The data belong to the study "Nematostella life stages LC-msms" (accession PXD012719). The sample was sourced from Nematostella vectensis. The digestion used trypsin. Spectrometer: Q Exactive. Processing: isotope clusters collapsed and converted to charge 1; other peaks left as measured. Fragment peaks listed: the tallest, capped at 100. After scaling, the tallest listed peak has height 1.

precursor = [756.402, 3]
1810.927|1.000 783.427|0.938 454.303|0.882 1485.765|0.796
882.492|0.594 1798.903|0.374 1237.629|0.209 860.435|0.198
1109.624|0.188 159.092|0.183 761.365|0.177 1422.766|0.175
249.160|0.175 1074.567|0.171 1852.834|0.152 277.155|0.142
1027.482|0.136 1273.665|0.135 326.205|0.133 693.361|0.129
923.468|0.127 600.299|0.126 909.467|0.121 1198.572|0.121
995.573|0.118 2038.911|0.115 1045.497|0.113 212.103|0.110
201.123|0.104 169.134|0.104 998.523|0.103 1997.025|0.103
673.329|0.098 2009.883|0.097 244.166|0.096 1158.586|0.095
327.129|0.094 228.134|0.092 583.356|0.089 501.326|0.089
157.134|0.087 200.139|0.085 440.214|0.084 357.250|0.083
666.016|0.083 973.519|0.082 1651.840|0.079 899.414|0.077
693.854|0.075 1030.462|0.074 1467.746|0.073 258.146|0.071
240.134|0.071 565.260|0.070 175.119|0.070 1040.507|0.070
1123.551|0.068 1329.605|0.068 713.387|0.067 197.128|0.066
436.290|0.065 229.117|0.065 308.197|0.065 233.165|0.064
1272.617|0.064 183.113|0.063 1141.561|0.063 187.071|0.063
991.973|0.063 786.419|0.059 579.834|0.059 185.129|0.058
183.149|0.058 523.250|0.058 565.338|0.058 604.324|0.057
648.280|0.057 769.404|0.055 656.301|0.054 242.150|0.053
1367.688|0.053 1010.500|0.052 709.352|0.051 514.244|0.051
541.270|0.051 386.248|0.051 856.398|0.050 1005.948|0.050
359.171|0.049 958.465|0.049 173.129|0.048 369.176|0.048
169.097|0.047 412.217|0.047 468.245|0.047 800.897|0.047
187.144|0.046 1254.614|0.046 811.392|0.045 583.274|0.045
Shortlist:
1) EKEVNPNFSINLVAEEPPIK [99%]
Modifications: none
Chemical formula: C102H163N25O33
Bond coverage: 13 of 19
Source protein: Complex I-13kD-A (NEMVEDRAFT_v1g90763, A7RRE7)
Residues: 31-50
Species: Nematostella vectensis
Order not fixed by the main ion series: E3-N5, P6-N7, A14-E15, P18-K20
Peak annotations:
240.134,b2-H2O
258.146,b2
308.197,internal-PPI
357.250,y3
359.171,internal-PNF
369.176,b3-H2O
436.290,y4-H2O
440.214,internal-EVNP
454.303,y4
468.245,b4-H2O
514.244,b9-H2O++
523.250,b9++
565.338,y5-H2O
583.274,b5-NH3
583.356,y5
600.299,b5
673.329,internal-PNFSIN
693.361,b12++
713.387,y19+++
769.404,b14-H2O++
783.427,y7
811.392,b7
882.492,y8
958.465,b8
995.573,y9
1027.482,b9-H2O
1045.497,b9
1109.624,y10
1141.561,b10-NH3
1158.586,b10
1254.614,b11-H2O
1272.617,b11
1367.688,b12-H2O
1467.746,b13-NH3